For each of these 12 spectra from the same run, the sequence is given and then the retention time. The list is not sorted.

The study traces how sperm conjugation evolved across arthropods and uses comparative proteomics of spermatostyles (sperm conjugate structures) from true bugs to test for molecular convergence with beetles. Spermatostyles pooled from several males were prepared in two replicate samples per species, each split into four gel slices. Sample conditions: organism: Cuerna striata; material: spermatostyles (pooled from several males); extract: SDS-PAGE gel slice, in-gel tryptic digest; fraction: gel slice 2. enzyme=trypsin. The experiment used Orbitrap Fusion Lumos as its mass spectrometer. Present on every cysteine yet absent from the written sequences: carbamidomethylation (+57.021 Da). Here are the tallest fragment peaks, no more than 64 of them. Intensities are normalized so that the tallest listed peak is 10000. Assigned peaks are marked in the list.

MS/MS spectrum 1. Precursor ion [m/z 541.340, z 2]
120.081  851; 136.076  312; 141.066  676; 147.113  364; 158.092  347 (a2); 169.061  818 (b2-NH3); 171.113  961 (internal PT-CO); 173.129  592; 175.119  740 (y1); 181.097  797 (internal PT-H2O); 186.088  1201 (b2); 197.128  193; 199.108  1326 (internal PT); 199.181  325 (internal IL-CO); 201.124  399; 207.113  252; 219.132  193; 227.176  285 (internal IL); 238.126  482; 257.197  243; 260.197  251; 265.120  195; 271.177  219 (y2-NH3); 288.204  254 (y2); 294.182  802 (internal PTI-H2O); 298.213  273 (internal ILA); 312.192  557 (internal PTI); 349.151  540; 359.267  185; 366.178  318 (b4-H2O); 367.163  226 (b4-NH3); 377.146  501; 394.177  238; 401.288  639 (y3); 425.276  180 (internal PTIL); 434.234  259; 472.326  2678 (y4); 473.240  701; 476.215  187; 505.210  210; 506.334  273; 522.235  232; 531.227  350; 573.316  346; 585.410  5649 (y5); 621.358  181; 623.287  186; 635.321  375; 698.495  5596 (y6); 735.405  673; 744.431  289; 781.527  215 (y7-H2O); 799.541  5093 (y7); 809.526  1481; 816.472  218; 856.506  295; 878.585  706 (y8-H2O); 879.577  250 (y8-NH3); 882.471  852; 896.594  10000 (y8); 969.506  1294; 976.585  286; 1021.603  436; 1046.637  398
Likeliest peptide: ANPTILALLR - confident, 99%
Probably co-isolated: LSFNDFVIK, 2+, precursor 541.80. Ions: y1 147.113, b2 201.124, y2 260.197, y3 359.267, y4 506.334, y5 621.358, y6 735.405, y7 882.471, y8 969.506
RT (min): 92.1

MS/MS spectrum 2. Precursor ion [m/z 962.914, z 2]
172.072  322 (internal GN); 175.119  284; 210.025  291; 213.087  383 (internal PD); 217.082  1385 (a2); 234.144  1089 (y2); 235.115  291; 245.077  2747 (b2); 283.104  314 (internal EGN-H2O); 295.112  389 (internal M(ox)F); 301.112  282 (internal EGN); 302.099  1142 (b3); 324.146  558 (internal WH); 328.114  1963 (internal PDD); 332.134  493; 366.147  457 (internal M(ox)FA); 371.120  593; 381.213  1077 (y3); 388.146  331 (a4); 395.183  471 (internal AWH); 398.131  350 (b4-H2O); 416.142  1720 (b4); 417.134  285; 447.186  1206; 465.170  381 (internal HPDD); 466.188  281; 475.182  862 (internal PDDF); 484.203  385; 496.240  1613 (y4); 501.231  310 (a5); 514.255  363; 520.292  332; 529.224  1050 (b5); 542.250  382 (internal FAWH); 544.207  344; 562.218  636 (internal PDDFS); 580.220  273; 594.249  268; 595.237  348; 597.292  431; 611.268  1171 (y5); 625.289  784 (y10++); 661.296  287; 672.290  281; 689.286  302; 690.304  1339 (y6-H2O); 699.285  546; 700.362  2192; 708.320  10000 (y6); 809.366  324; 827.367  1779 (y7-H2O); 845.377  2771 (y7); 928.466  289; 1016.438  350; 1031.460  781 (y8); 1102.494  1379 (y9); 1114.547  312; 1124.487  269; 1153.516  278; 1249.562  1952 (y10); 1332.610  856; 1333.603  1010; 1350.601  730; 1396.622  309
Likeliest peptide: DEGNIM(ox)FAWHPDDFSK - confident, 99%
RT (min): 84.1

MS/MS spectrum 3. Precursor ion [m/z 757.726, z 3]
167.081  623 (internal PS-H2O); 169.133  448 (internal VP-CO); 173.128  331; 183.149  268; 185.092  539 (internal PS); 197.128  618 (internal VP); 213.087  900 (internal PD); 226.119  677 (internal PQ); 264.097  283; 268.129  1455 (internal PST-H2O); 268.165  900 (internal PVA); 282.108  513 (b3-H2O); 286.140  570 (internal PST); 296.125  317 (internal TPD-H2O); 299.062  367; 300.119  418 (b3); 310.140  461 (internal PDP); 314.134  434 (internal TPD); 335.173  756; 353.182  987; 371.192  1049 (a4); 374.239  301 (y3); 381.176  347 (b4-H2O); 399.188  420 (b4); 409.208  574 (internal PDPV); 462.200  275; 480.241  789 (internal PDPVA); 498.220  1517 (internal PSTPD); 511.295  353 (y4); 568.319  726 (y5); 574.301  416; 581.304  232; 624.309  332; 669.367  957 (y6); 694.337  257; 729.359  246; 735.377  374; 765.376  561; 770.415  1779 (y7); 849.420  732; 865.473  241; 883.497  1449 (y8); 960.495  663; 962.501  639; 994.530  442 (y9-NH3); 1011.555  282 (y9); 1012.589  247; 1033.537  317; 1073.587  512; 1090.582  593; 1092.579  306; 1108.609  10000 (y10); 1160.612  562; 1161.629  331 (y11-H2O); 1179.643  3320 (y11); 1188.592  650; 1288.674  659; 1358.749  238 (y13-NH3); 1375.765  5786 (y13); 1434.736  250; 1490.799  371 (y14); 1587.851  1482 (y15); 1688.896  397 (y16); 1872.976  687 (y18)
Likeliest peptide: (pyro)-QSTVPSTPDPVAPQLTTGHNLK - confident, 99%
RT (min): 74.8

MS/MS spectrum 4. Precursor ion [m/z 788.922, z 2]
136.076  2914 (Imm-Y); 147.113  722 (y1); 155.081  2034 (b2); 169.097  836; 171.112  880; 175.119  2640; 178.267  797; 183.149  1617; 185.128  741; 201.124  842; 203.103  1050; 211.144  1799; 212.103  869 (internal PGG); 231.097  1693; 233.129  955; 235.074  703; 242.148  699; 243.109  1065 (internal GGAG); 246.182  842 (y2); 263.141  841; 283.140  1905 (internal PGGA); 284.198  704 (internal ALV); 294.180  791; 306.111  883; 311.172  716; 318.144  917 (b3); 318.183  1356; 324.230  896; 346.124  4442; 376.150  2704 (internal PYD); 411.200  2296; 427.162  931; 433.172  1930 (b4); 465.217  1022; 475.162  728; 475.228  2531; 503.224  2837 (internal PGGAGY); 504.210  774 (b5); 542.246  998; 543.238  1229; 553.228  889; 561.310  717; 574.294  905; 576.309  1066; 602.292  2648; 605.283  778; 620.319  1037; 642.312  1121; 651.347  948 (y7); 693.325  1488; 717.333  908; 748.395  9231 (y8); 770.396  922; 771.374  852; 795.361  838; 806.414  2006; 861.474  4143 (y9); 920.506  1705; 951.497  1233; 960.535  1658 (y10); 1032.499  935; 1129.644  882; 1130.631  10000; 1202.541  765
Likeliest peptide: GPYDALVLPGGAGYVK - confident, 99%
Probably co-isolated: TEDVPIIIGGQEFR, 2+, precursor 787.42. Ions: y1 175.119, b2 231.097, b3 346.124, b5 542.246, y6 693.325, y7 806.414
RT (min): 88.3

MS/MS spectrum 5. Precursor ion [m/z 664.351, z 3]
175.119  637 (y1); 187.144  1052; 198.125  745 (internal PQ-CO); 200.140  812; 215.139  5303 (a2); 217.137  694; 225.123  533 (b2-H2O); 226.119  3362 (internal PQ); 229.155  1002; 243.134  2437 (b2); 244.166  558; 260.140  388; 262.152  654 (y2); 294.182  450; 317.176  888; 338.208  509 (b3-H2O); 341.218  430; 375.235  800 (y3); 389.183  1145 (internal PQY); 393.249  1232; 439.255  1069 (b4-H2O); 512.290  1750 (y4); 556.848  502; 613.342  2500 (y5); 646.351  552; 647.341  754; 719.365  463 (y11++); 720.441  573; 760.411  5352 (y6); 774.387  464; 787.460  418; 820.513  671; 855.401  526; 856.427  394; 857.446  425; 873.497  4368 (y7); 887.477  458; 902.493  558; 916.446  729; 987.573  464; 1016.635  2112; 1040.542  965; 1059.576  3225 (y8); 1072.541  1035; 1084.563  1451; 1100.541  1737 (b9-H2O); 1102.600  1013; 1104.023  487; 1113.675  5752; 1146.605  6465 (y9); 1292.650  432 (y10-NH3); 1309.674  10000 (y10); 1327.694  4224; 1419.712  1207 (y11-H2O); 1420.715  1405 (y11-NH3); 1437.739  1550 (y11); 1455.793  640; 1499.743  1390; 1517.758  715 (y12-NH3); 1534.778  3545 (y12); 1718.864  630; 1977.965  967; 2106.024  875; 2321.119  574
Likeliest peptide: ELLTPQYSWLFTHLSR - confident, 99%
RT (min): 104.4

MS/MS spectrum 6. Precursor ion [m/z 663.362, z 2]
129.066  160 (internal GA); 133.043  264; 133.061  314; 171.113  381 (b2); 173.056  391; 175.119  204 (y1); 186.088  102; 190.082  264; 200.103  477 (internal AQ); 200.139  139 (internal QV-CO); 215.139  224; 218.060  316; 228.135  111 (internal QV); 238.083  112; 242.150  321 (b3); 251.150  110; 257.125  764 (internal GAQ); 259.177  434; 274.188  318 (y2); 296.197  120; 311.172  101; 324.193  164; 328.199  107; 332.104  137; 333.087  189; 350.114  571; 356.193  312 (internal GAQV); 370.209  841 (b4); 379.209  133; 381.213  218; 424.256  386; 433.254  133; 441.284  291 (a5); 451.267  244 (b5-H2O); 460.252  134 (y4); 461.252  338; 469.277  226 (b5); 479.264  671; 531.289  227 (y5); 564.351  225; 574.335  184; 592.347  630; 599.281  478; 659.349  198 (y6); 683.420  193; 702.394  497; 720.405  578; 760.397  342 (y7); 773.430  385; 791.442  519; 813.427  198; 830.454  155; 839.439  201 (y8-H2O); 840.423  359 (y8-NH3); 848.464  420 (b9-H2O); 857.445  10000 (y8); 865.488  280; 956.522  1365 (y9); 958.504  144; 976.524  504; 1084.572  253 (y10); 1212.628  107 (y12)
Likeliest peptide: LGAQVPTQAGEVR - confident, 99%
RT (min): 51.4

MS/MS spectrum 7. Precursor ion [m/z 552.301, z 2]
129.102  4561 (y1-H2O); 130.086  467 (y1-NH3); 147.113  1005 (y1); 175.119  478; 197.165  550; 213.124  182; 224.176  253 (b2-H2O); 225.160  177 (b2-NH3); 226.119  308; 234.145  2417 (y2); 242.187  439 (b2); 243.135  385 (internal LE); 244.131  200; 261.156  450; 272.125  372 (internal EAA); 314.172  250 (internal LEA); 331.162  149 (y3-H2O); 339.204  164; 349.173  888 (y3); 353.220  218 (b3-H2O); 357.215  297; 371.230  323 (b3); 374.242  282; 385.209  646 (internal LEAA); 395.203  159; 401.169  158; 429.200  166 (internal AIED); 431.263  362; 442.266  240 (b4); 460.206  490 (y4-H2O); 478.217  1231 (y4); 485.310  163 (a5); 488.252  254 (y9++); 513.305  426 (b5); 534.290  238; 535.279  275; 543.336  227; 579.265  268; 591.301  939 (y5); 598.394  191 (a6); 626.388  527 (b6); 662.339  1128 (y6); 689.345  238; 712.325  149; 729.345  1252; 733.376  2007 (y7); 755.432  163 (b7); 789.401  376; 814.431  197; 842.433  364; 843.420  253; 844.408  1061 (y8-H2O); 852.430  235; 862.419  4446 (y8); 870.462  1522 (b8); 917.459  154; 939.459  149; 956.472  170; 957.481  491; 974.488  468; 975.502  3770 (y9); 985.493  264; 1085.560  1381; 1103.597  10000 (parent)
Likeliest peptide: KLEAAIEDSK - confident, 99%
Probably co-isolated: KGDLEADINK, 2+, precursor 551.79. Ions: y2 261.156, y3 374.242, y6 689.345, b7 729.345, b8 842.433, y8 917.459, b9 956.472, y9 974.488
RT (min): 37.8

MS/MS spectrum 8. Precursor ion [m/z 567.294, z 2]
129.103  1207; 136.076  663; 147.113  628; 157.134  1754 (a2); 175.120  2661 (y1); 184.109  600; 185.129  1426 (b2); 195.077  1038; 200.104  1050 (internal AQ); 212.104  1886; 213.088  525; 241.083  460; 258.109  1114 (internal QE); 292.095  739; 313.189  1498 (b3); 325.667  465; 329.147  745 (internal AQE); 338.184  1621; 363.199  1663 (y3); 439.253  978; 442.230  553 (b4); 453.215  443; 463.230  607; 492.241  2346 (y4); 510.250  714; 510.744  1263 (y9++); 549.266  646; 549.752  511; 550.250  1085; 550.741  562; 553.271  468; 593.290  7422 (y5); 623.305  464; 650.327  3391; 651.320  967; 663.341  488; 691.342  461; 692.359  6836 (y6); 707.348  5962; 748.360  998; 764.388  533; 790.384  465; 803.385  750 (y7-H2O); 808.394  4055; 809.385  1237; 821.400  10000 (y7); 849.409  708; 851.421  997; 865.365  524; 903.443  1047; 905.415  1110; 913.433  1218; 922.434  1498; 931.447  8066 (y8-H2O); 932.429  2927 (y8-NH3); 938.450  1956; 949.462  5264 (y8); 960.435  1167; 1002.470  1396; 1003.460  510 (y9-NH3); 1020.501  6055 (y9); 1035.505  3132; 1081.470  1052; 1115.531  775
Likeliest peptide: IAQEVTETSR - confident, 99%
Probably co-isolated: NPNTGPTNYR, 2+, precursor 567.27. Ions: b2 212.104, y2 338.184, y4 553.271, y5 650.327, y6 707.348, y7 808.394, y8 922.434
RT (min): 33.7

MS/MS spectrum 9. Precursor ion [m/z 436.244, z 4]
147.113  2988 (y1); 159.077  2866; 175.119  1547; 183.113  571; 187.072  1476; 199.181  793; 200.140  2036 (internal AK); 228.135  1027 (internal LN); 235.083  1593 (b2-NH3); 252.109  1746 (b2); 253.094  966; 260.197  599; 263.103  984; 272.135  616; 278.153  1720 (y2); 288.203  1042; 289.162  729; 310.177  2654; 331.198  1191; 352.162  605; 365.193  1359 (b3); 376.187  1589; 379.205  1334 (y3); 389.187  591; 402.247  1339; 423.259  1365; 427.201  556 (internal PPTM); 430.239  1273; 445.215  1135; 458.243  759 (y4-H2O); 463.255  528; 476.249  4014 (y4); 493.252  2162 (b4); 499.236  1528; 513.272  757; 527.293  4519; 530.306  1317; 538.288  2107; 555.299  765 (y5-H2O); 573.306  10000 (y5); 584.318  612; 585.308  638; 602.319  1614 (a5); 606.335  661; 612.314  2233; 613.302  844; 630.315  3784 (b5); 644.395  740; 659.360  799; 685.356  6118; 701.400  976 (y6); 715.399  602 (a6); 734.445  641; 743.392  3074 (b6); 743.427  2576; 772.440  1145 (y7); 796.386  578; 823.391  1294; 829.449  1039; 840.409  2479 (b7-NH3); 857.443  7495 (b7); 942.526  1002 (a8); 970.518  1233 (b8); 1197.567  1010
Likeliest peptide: NHLQHLNIAKPPTMK - confident, 99%
RT (min): 62.6

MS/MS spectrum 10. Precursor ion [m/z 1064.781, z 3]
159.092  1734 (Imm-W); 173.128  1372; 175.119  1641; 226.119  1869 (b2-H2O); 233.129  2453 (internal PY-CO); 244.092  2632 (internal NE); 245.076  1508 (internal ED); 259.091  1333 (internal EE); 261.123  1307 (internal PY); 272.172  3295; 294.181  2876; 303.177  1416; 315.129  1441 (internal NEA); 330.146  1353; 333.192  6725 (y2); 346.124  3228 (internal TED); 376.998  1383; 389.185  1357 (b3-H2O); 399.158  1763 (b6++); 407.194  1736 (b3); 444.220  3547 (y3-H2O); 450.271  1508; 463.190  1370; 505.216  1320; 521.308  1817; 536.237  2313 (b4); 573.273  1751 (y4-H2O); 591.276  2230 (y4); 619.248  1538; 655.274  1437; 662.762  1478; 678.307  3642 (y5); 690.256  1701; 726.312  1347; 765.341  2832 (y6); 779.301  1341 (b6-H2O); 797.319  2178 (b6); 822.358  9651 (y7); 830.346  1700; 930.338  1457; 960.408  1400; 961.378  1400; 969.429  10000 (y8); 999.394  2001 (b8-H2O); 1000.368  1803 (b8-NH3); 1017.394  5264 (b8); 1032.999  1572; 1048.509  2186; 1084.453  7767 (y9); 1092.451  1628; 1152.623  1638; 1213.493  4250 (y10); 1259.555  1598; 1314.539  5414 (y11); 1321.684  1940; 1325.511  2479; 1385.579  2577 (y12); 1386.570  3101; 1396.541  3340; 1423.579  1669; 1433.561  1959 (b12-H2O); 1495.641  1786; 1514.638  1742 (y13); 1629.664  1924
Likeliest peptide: DKYETCYGPYSSINEATEDFGSSEEWK - confident, 99%
RT (min): 90.3

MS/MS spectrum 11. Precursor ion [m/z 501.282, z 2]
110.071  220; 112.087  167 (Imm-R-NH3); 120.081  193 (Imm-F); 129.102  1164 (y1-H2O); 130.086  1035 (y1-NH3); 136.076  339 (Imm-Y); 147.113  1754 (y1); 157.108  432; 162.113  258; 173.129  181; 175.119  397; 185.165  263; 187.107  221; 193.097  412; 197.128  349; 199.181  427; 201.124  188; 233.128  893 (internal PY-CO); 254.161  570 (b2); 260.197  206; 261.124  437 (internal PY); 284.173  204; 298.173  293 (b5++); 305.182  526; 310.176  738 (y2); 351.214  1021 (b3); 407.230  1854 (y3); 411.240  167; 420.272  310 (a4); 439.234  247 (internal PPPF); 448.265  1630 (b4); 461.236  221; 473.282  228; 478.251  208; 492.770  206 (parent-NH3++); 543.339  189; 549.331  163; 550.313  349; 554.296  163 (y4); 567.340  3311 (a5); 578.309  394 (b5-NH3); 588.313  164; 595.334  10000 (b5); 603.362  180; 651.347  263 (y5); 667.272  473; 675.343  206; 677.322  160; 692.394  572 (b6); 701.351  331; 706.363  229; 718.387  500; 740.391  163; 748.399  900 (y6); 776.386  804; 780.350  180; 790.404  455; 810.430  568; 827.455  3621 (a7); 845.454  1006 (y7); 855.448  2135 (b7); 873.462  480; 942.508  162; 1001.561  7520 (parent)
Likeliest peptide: RPPPFPYK - confident, 99%
RT (min): 48.4

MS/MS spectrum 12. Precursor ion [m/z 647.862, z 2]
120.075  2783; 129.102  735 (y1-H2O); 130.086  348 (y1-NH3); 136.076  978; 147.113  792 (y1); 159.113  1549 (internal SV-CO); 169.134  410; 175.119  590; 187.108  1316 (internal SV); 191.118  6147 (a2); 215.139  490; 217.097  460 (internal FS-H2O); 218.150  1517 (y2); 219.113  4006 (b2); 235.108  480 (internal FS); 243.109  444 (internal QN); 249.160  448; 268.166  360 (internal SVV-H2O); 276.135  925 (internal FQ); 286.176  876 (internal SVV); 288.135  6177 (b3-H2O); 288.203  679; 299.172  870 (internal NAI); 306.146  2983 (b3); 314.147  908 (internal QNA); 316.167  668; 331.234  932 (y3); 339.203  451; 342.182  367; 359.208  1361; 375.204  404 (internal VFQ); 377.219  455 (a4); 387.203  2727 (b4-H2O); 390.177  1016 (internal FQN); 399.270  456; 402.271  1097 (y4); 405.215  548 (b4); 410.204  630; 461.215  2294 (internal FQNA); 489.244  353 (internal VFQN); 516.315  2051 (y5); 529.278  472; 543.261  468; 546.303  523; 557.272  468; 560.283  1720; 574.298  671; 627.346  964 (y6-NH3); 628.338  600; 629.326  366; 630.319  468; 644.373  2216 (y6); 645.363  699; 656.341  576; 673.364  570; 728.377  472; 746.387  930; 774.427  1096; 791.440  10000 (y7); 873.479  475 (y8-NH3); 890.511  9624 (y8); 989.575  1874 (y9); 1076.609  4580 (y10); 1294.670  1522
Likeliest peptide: AFSVVFQNAIAK - confident, 99%
RT (min): 81.8